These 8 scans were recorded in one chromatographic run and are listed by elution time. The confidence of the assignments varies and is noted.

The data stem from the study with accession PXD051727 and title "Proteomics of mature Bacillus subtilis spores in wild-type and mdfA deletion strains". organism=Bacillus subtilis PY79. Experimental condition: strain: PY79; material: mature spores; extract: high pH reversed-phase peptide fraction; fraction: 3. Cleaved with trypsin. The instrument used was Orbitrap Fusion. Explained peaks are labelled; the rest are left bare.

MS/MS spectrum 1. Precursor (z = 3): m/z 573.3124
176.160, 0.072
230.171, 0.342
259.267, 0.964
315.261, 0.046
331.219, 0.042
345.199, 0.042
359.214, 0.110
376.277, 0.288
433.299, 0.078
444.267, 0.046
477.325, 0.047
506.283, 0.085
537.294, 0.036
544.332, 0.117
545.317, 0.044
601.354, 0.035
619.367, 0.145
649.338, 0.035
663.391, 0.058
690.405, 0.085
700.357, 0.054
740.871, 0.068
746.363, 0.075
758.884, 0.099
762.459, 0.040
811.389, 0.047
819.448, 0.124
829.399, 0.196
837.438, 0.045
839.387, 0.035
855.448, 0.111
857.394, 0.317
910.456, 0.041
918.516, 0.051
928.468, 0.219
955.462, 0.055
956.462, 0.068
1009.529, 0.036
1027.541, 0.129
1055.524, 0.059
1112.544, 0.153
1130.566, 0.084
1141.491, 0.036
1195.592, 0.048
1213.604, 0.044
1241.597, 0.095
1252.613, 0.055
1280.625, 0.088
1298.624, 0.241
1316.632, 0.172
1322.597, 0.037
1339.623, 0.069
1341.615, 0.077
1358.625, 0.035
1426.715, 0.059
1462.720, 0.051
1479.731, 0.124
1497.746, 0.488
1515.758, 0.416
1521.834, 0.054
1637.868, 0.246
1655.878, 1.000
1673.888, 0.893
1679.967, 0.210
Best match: unidentified

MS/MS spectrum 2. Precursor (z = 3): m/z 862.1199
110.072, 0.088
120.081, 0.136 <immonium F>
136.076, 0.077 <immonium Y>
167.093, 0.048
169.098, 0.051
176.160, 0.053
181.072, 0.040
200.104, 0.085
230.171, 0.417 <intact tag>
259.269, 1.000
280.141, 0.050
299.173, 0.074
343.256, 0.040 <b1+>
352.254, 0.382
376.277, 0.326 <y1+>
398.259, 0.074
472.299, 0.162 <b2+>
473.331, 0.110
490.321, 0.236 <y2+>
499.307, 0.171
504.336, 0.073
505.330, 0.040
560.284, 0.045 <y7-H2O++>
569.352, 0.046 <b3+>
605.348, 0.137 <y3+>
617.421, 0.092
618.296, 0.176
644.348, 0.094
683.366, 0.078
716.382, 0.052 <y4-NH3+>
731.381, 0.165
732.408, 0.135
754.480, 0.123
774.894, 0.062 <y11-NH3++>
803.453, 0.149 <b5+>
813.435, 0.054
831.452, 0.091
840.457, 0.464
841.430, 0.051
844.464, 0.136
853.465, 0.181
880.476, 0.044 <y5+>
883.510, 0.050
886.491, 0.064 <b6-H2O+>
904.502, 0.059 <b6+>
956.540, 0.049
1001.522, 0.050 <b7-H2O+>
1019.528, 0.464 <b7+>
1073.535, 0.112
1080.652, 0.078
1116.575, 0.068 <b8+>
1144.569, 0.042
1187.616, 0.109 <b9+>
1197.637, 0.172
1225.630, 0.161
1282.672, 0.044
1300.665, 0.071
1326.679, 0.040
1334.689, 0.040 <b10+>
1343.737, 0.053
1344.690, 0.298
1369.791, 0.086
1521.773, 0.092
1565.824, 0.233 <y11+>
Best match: [TMT6plex]-LEPYATDPAFIEQFQN[Deamidated]NK[TMT6plex], 0.98
Error: +4.5 ppm
Intensity explained: 35%
Protein match: Glycogen phosphorylase (glgP, P39123)
Protein positions: 487-504

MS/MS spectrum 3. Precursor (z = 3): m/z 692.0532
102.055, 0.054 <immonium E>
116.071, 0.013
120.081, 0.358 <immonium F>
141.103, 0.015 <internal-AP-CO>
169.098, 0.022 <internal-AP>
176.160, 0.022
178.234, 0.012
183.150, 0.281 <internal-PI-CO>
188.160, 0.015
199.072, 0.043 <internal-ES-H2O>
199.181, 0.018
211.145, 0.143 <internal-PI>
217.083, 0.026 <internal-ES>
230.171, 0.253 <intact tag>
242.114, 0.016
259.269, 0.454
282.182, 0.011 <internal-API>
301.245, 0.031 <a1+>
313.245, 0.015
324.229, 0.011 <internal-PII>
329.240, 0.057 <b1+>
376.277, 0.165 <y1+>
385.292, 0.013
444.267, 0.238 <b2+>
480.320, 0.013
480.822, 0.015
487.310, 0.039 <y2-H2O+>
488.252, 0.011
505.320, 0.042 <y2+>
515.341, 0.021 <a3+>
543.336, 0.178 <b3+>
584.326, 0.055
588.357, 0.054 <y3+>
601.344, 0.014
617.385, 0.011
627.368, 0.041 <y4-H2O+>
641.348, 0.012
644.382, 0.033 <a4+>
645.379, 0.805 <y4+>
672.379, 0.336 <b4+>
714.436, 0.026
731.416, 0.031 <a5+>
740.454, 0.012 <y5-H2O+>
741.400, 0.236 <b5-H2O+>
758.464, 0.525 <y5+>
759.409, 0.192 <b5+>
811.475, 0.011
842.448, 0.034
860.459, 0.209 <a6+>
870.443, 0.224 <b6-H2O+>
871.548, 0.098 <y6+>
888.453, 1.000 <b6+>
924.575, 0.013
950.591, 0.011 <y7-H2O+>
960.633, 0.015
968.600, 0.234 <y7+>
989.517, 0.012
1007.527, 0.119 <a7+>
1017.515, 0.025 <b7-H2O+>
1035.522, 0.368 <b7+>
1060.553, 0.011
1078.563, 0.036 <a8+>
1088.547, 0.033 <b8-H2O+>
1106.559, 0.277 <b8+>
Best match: [TMT6plex]-VDVESEFAPIIGT[Dehydrated]EK[TMT6plex], 0.90
Error: -1.1 ppm
Intensity explained: 89%
Protein match: Stage IV sporulation protein A (spoIVA, P35149)
Protein positions: 405-419

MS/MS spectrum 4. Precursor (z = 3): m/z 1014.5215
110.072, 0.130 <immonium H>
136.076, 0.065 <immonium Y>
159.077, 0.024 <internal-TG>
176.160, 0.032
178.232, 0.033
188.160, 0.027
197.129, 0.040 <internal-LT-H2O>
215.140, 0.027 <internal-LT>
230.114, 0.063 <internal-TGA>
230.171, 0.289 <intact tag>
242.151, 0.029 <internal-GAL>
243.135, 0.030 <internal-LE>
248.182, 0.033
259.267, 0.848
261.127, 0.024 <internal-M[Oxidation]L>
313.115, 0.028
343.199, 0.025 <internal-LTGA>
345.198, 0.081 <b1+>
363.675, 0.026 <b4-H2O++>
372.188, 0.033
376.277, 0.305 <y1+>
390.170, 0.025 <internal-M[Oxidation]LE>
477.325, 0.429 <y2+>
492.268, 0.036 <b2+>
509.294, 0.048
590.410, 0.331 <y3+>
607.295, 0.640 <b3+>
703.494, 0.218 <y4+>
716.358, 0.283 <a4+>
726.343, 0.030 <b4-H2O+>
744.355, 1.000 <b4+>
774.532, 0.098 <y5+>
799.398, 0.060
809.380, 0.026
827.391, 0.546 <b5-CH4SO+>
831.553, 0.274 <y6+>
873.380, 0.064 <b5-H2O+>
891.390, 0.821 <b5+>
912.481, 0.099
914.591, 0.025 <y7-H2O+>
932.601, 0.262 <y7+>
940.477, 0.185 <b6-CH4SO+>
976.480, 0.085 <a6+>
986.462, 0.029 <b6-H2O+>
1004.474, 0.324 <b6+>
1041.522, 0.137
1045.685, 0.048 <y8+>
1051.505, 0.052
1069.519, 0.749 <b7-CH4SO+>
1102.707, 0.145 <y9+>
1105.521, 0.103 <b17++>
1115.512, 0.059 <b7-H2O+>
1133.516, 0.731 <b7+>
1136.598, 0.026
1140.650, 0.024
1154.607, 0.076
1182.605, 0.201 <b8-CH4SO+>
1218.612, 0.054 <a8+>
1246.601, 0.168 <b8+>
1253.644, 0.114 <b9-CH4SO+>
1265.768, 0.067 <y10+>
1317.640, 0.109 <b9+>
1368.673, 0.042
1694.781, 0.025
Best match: [TMT6plex]-DFDHM[Oxidation]LEIANNTEYGLTGALLTK[TMT6plex] with an M+1 precursor, 0.55; or [TMT6plex]-DFDHM[Oxidation]LEIANN[Deamidated]TEYGLTGALLTK[TMT6plex], 0.25; or [TMT6plex]-DFDHM[Oxidation]LEIAN[Deamidated]NTEYGLTGALLTK[TMT6plex], 0.05
Protein match: 1-pyrroline-5-carboxylate dehydrogenase (rocA, P39634)
Protein positions: 429-451

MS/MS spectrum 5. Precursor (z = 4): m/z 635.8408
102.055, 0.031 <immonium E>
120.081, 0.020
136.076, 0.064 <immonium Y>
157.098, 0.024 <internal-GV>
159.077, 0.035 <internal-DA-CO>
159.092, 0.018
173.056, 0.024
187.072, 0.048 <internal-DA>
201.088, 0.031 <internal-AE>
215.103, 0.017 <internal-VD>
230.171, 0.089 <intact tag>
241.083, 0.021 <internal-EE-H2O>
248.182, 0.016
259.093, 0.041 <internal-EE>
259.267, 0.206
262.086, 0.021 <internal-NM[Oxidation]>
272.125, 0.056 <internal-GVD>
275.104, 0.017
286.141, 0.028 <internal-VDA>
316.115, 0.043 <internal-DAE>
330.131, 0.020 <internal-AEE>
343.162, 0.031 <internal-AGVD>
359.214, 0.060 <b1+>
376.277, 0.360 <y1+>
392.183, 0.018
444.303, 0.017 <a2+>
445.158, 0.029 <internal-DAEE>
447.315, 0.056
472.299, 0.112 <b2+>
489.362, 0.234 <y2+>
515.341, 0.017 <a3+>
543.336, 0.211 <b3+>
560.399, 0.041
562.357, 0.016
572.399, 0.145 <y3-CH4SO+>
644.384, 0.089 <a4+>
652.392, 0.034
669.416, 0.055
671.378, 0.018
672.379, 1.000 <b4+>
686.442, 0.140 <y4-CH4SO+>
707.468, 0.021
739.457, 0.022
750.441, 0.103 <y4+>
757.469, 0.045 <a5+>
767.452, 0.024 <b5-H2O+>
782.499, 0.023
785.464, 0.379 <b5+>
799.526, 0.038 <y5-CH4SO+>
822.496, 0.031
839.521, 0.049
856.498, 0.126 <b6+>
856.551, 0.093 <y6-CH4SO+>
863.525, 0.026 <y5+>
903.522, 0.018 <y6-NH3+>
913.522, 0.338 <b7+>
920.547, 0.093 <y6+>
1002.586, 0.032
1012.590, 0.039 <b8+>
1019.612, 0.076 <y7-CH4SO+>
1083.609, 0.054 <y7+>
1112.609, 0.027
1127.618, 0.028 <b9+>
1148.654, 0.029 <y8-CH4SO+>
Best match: [TMT6plex]-ELAEIAGVDAEEYGLNM[Oxidation]LK[TMT6plex] with an M+1 precursor, 0.99
Intensity explained: 86%
Protein match: Manganese-dependent inorganic pyrophosphatase (ppaC, P37487)
Protein positions: 168-186

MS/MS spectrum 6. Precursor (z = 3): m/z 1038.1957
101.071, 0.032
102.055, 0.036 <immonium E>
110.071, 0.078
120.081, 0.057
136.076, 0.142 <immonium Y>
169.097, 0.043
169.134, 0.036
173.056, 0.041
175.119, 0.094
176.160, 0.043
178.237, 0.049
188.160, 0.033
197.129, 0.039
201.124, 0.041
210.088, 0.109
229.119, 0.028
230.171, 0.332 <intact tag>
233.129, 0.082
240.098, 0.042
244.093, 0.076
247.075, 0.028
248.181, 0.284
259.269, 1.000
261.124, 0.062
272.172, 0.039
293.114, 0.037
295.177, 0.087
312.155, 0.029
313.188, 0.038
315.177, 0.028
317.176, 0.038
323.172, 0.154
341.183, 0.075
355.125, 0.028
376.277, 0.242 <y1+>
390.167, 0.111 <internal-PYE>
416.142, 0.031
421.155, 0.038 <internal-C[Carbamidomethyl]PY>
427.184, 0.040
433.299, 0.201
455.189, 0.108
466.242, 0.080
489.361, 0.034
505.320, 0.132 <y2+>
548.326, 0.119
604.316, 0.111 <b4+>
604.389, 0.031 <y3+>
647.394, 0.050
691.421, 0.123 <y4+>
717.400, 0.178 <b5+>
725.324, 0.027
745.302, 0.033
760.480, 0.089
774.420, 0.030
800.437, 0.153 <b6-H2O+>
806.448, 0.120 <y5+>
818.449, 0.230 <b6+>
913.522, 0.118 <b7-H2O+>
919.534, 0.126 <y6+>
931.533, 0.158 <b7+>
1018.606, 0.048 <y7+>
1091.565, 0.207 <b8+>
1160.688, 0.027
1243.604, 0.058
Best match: [TMT6plex]-ESSALTIC[Carbamidomethyl]PYEYSGYAAVIDSVEK[TMT6plex] with an M+2 precursor, 0.99
Intensity explained: 41%
Protein match: Glycogen biosynthesis protein GlgD (glgD, P39124)
Protein positions: 190-213

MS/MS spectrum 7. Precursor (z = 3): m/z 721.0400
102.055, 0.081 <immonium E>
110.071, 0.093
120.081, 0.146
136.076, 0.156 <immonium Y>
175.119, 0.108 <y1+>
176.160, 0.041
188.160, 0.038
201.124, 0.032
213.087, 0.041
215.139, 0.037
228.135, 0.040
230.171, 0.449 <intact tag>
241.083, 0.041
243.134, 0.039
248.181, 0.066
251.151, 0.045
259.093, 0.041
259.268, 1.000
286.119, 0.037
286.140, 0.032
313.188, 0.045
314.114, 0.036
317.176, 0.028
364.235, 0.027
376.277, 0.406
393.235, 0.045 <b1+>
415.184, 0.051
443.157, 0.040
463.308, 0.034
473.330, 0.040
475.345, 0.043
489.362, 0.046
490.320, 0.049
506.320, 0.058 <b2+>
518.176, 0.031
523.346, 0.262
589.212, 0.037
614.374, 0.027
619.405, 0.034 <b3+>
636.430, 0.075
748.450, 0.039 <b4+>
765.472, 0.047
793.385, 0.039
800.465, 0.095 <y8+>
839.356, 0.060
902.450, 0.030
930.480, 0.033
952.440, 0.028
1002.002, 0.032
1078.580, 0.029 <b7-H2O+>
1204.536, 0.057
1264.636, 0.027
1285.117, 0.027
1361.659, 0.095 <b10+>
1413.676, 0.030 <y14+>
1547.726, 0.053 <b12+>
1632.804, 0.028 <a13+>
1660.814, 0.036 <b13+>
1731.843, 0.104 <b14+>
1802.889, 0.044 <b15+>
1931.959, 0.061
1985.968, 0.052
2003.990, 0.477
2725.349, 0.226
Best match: [TMT6plex]-YLIEQYGGADGELAAALR and a sodium ion in place of a proton (+21.982 Da), position not fixed by the fragments, 0.90
Protein match: Protein CotJC (cotJC, Q45538)
Protein positions: 24-41

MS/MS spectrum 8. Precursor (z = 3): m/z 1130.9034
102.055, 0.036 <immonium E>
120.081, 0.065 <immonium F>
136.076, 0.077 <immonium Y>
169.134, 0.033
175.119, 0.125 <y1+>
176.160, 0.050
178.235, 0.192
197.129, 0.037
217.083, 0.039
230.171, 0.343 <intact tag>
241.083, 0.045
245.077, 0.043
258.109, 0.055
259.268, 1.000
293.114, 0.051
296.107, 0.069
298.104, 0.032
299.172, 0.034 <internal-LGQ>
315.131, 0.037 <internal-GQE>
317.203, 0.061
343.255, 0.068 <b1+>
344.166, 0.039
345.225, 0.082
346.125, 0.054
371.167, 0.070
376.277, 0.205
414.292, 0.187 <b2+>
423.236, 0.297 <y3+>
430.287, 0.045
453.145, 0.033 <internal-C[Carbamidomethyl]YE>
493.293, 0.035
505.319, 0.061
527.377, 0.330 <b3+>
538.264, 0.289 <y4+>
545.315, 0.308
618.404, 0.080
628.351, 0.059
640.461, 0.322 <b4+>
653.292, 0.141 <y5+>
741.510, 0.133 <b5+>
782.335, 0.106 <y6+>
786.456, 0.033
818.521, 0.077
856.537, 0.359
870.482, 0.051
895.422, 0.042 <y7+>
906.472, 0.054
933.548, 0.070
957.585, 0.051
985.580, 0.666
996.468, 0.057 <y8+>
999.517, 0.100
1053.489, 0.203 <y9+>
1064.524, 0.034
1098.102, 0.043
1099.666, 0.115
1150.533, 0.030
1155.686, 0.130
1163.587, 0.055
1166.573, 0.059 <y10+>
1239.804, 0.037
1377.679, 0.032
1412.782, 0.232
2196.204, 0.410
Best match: [TMT6plex]-LALITNELGQEVLC[Carbamidomethyl]YEM[Oxidation]LGTIEN[Deamidated]DTFR with an M+2 precursor, 0.75; or [TMT6plex]-LALITN[Deamidated]ELGQEVLC[Carbamidomethyl]YEM[Oxidation]LGTIENDTFR with an M+2 precursor, 0.10
Protein match: Sporulation protein YpeB (ypeB, P38490)
Protein positions: 398-424